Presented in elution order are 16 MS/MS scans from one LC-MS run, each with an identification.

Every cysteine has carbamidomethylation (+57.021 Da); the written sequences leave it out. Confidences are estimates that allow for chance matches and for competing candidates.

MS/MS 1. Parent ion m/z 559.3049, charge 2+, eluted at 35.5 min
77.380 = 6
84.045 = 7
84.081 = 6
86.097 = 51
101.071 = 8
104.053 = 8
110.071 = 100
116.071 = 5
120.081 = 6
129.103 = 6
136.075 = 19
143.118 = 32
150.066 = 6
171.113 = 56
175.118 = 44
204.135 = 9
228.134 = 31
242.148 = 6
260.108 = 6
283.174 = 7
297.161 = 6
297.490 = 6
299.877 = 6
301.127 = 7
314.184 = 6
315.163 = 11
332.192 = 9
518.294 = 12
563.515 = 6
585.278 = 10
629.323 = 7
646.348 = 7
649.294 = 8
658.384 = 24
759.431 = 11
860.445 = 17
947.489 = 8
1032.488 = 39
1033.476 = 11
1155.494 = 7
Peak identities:
  204.135 y2 +GK
  332.192 y3 +Q
  518.294 y5 +SV
  646.348 y6 +Q
  759.431 y7 +L
  947.489 y9 +GM
  171.113 b2 +VA
  228.134 b3 +G
  129.103 y1-H2O
  314.184 y3-H2O
  315.163 y3-NH3
  629.323 y6-NH3
  143.118 a2
  260.108 internal AGM
  84.045 imm(Q-NH3)
  84.081 imm(K-NH3)
  86.097 imm(L/I)
  101.071 imm(Q)
  104.053 imm(M)
Rank 1: VAGMLQSVQGK
P(correct): 99%
Organism: Felis catus
Precursor neutral mass: 1116.595 Da
Order taken from the database: V1-A2, S7-V8, G10-K11

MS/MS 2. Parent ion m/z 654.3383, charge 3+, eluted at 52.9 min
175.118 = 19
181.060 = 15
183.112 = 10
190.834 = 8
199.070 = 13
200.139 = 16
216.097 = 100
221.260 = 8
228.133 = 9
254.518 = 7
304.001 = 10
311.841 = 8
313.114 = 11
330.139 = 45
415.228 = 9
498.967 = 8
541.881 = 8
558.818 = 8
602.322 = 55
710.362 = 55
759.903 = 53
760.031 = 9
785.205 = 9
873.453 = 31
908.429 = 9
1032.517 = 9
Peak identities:
  175.118 y1 +R
  415.228 y7++
  558.818 y10++ +SSL
  602.322 y11++ +S
  710.362 y13++ +TD
  759.903 y14++ +V
  873.453 y16++ +NI
  216.097 b2 +SQ
  330.139 b3 +N
  199.070 b2-NH3
  313.114 b3-NH3
  200.139 internal NI-CO
  228.133 internal NI
Rank 1: SQNIVTDSSSLNAEAIRR
P(correct): 90%
Organism: Felis catus
Precursor neutral mass: 1959.993 Da
Order taken from the database: S1-Q2, T6-D7, S9-L11, N12-R17

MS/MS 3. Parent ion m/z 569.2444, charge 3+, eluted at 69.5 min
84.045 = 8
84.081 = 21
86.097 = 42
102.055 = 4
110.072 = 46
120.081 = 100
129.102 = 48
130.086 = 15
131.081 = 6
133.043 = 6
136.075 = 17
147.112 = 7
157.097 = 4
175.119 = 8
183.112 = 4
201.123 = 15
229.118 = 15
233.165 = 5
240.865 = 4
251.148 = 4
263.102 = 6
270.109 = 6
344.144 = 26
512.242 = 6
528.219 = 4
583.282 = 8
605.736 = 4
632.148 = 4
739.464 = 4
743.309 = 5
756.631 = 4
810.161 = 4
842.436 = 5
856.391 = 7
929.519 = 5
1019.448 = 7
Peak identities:
  175.119 y1 +R
  512.242 y4 +SSY
  583.282 y5 +A
  743.309 y6 +C
  856.391 y7 +L
  1019.448 y8 +Y
  344.144 b6++
  102.055 a1
  84.045 imm(E-H2O)
  86.097 imm(L/I)
  110.072 imm(H)
  120.081 imm(F)
  133.043 imm(C(cam))
  136.075 imm(Y)
Rank 1: (+42.01)-SFGSEHYLCASSYR
P(correct): 90%
Organism: Felis catus
Precursor neutral mass: 1704.711 Da
Order taken from the database: S1-H6, S11-Y13

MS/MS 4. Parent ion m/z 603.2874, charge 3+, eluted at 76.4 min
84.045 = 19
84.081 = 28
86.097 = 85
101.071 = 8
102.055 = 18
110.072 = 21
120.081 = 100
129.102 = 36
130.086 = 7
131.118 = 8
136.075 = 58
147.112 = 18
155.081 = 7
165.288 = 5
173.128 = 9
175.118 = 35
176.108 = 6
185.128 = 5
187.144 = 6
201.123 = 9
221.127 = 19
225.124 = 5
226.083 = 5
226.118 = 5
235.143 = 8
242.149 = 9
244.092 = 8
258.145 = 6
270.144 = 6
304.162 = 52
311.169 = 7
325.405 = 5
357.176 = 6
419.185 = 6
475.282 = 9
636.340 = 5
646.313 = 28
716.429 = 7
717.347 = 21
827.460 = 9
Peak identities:
  175.118 y1 +R
  304.162 y2 +E
  419.185 y3 +D
  646.313 y5 +NI
  717.347 y6 +A
  244.092 b2 +EN
  357.176 b3 +L
  226.083 b2-H2O
  102.055 a1
  173.128 internal LS-CO
  201.123 internal LS
  84.045 imm(E-H2O)
  86.097 imm(L/I)
  120.081 imm(F)
Rank 1: ENLSTVEGNFANIDER
P(correct): 90%
Organism: Felis catus
Precursor neutral mass: 1806.840 Da
Order taken from the database: E1-N2, S4-F10, N12-I13

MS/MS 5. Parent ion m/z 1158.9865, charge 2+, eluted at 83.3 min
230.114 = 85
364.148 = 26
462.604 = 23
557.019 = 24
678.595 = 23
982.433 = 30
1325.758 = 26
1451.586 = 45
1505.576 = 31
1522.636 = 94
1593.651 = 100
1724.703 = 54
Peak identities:
  982.433 y7
  1451.586 y11
  1522.636 y12 +A
  1593.651 y13 +A
  1724.703 y14 +M
  230.114 b2 +TQ
  364.148 internal YEA
Rank 1: TQYEAMAASNMHEAEEWYR
P(correct): 90%
Organism: Felis catus
Precursor neutral mass: 2315.958 Da
Order taken from the database: T1-Q2, Y3-A5, S9-H12, E13-R19

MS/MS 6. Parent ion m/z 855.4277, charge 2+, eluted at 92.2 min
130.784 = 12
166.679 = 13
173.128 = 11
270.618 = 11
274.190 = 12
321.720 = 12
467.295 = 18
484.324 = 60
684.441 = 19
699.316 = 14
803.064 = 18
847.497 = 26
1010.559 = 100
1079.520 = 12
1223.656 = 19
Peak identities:
  274.190 y2 +VR
  484.324 y4 +PL
  684.441 y6 +TV
  847.497 y7 +Y
  1010.559 y8 +Y
  1223.656 y10 +NV
  467.295 y4-NH3
Rank 1: GWDQNVYYTVPLVR
P(correct): 90%
Organism: Felis catus
Precursor neutral mass: 1708.841 Da
Order taken from the database: G1-Q4, N5-V6, T9-V10, P11-L12, V13-R14

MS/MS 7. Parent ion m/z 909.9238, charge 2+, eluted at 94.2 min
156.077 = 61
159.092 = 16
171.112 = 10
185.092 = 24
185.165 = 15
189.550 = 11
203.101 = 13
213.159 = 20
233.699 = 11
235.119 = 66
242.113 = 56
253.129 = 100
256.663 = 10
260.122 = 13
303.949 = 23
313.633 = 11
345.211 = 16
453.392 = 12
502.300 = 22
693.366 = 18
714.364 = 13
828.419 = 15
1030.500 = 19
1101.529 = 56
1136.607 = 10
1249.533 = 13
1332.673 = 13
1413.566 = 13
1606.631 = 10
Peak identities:
  502.300 y4
  714.364 y6 +PD
  828.419 y7 +N
  1030.500 y9 +AM
  1101.529 y10 +A
  213.159 b2 +LV
  185.165 a2
Rank 1: LVMDCVAAMNPDDVLR
P(correct): 90%
Organism: Felis catus
Precursor neutral mass: 1817.833 Da
Order taken from the database: L1-V2, M3-V6, A8-M9, P11-D12, D13-R16

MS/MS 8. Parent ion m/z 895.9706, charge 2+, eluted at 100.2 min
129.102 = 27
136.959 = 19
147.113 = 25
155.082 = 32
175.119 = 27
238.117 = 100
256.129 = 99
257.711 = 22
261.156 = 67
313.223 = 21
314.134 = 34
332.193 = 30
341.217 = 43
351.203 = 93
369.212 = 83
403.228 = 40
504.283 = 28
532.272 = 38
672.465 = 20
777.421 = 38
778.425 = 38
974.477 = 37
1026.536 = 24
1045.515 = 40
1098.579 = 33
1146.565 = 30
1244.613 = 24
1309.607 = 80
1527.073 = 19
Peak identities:
  147.113 y1 +K
  261.156 y3 +GG
  332.193 y4 +A
  403.228 y5 +A
  532.272 y6 +E
  974.477 y10
  1045.515 y11 +A
  369.212 b4
  1146.565 b11
  129.102 y1-H2O
  351.203 b4-H2O
  341.217 a4
  155.082 internal PG
  238.117 internal PGT-H2O
  256.129 internal PGT
Rank 1: LPGTIYTAAEEIEAAGGK
P(correct): 99%
Organism: Felis catus
Precursor neutral mass: 1789.927 Da
Order taken from the database: L1-T4, I5-T7, A9-E11

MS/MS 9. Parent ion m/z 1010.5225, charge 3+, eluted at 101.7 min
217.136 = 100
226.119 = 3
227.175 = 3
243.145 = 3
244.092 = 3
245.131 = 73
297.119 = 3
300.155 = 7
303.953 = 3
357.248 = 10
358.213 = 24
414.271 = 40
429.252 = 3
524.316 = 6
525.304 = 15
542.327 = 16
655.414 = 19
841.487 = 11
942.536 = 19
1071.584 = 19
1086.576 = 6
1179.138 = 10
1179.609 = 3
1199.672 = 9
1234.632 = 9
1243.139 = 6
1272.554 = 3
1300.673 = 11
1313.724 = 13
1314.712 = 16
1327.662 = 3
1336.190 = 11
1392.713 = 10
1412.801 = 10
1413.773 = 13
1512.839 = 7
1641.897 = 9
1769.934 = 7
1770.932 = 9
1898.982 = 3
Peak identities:
  357.248 y3 +PLK
  414.271 y4 +G
  542.327 y5 +Q
  655.414 y6 +L
  841.487 y7 +W
  942.536 y8 +T
  1071.584 y9 +E
  1199.672 y10 +K
  1313.724 y11 +N
  1412.801 y12 +V
  1769.934 y15 +EEV
  1179.609 y20++
  245.131 b2 +ML
  358.213 b3 +L
  429.252 b4 +A
  525.304 y5-NH3
  1234.632 y21-H2O++
  1327.662 y23-H2O++
  217.136 a2
  227.175 internal LL
  243.145 internal NK
  244.092 internal DQ
  300.155 internal LAD
  1770.932 y15 isotope
Rank 1: MLLADQGQSW(+15.99)NEEVVNKETWLQGPLK
P(correct): 90%
Organism: Felis catus
Precursor neutral mass: 3028.546 Da
Order taken from the database: M1-L2, D5-Q6, G7-N11, E12-V14, P24-K26

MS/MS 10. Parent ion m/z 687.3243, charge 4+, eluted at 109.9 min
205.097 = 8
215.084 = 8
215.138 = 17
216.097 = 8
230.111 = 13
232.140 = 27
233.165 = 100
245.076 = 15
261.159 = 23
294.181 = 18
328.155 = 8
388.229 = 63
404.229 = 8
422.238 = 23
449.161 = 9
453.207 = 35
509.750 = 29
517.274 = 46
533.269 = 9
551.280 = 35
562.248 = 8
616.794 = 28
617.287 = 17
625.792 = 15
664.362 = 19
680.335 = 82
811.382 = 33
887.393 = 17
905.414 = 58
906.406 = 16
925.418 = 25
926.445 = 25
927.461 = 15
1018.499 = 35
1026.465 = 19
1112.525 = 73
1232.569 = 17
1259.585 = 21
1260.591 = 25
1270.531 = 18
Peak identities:
  232.140 y2 +GR
  388.229 y4 +GV
  517.274 y5 +E
  680.335 y6 +Y
  811.382 y7 +M
  925.418 y8 +N
  1026.465 y9 +T
  1270.531 y11 +DE
  905.414 b8
  453.207 b8++
  1018.499 b9 +I
  509.750 b9++
  625.792 b11++ +MT
  1260.591 y22-H2O++
  328.155 b3-H2O
  887.393 b8-H2O
  1232.569 b11-H2O
  616.794 b11-H2O++
  215.138 internal LT
  216.097 internal TN
  245.076 internal DE
Rank 1: HAHLTDTEIMTLIDETNMYEGVGR
P(correct): 90%
Organism: Felis catus
Precursor neutral mass: 2745.268 Da
Order taken from the database: H1-E8, M10-T11, D14-E15, G21-V22, G23-R24

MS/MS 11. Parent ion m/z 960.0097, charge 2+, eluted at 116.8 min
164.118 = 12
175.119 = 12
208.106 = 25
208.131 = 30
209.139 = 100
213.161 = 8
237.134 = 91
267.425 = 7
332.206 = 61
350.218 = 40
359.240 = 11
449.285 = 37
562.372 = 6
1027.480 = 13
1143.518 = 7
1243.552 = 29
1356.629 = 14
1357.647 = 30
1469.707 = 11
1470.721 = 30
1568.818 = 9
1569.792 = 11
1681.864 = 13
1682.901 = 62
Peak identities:
  175.119 y1 +R
  359.240 y3 +AL
  1027.480 y9
  1243.552 y11 +TD
  1356.629 y12 +L
  1469.707 y13 +I
  1568.818 y14 +V
  1681.864 y15 +L
  237.134 b2 +HV
  350.218 b3 +L
  449.285 b4 +V
  562.372 b5 +I
  332.206 b3-H2O
  209.139 a2
  213.161 internal VL
  1470.721 y13 isotope
Rank 1: HVLVILTDMSSYAEALR via the M+1 peak
P(correct): 90%
Precursor neutral mass: 1918.005 Da (M+1 peak)
Order taken from the database: H1-V2, T7-D8, M9-E14, A15-L16

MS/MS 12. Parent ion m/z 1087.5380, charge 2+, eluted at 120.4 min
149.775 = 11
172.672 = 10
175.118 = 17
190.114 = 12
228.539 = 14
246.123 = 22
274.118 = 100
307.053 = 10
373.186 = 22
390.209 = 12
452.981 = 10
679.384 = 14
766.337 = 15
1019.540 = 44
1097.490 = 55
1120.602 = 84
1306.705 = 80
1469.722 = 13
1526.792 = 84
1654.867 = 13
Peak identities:
  175.118 y1 +R
  679.384 y5
  1019.540 y9
  1120.602 y10 +T
  1306.705 y12 +SV
  1526.792 y14 +GY
  1654.867 y15 +Q
  274.118 b2 +SW
  373.186 b3 +V
  246.123 a2
Rank 1: SWVFQGYSVTGPSVYELVR
P(correct): 99%
Organism: Felis catus
Precursor neutral mass: 2173.061 Da
Order taken from the database: S1-W2, G6-Y7, S8-V9, G11-V14, Y15-V18

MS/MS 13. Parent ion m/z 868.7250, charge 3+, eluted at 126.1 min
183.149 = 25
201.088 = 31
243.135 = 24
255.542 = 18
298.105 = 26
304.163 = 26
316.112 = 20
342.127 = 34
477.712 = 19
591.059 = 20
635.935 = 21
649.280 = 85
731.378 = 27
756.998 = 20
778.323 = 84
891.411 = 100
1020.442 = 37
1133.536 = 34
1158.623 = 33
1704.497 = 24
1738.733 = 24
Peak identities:
  304.163 y2 +ER
  649.280 y5 +SEE
  778.323 y6 +E
  891.411 y7 +L
  1020.442 y8 +E
  1133.536 y9 +L
  201.088 b2 +EA
  316.112 b3 +D
  298.105 b3-H2O
  243.135 internal EL
Rank 1: EADMPDEVNIDELLELESEEER
P(correct): 90%
Organism: Felis catus
Precursor neutral mass: 2603.153 Da
Order taken from the database: E1-A2, M4-L13, S18-E20, E21-R22

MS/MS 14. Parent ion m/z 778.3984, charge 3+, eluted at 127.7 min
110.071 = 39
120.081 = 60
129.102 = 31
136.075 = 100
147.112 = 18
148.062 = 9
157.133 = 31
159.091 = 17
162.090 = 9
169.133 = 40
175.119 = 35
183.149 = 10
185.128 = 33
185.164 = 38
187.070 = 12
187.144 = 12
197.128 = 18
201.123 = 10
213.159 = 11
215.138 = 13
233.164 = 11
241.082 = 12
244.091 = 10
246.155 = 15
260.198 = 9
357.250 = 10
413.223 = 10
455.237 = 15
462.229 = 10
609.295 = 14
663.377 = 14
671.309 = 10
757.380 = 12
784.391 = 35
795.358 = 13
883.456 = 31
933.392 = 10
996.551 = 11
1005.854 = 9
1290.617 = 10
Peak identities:
  175.119 y1 +R
  413.223 y3 +HT
  671.309 y5 +EE
  784.391 y6 +I
  883.456 y7 +V
  996.551 y8 +L
  213.159 b2 +VI
  185.164 a2
  110.071 imm(H)
  136.075 imm(Y)
Rank 1: VIPVLEDNYMYLVIEEHTR
P(correct): 90%
Organism: Felis catus
Precursor neutral mass: 2332.173 Da
Order taken from the database: V1-I2, P3-Y11, H17-T18
Further peaks fit a co-eluting peptide: AFVHWYVGEGMEEGEFSEAR/3 at m/z 777.35, with y2 246.155, b4 455.237, y4 462.229, y5 609.295, y7 795.358

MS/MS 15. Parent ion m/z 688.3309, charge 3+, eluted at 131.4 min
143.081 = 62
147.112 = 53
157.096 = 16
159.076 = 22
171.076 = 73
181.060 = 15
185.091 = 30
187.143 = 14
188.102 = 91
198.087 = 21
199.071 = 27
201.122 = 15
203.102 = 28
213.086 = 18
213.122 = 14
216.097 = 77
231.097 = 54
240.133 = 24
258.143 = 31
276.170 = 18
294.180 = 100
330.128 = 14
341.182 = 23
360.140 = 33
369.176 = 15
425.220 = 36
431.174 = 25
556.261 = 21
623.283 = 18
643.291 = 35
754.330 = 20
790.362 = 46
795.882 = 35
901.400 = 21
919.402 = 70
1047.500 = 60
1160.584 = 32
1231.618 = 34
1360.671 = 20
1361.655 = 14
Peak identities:
  147.112 y1 +K
  294.180 y2 +F
  425.220 y3 +M
  556.261 y4 +M
  643.291 y5 +S
  790.362 y6 +F
  919.402 y7 +E
  1047.500 y8 +K
  1160.584 y9 +L
  1231.618 y10 +A
  1360.671 y11 +E
  795.882 y13++ +TE
  216.097 b2 +NT
  276.170 y2-H2O
  901.400 y7-H2O
  198.087 b2-H2O
  199.071 b2-NH3
  188.102 a2
  157.096 internal GV
  159.076 internal TG
  185.091 internal TT-H2O
  201.122 internal VT
  203.102 internal TT
  213.086 internal TE-H2O
  231.097 internal TE
  240.133 internal KE-H2O
  258.143 internal KE
  330.128 internal EEA
  360.140 internal TEE
  431.174 internal TEEA
Rank 1: NTTGVTEEALKEFSMMFK
P(correct): 99%
Organism: Felis catus
Precursor neutral mass: 2061.971 Da
Order taken from the database: N1-T2, T3-V5, T6-E7

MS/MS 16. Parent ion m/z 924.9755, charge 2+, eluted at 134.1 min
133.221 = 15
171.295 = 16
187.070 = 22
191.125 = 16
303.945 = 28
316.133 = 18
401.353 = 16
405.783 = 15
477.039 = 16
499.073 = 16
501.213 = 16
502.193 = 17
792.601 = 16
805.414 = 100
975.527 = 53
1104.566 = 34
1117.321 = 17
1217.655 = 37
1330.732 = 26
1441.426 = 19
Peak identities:
  805.414 y7
  975.527 y9 +AV
  1104.566 y10 +E
  1217.655 y11 +L
  1330.732 y12 +L
  316.133 b3-NH3
  501.213 b5-H2O
  502.193 b5-NH3
  187.070 internal GE
Rank 1: QGFGELLEAVPLADSFR
P(correct): 90%
Organism: Felis catus
Precursor neutral mass: 1847.936 Da
Order taken from the database: Q1-E5, A9-V10, P11-R17

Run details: Sample organism: Felis catus. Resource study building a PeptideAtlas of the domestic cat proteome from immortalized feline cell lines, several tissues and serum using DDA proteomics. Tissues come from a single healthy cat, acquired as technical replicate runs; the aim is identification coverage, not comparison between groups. Sample details: material: brain tissue; health: healthy. Digestion enzyme: trypsin. The instrument in this experiment was Q Exactive HF; ions were fragmented by HCD.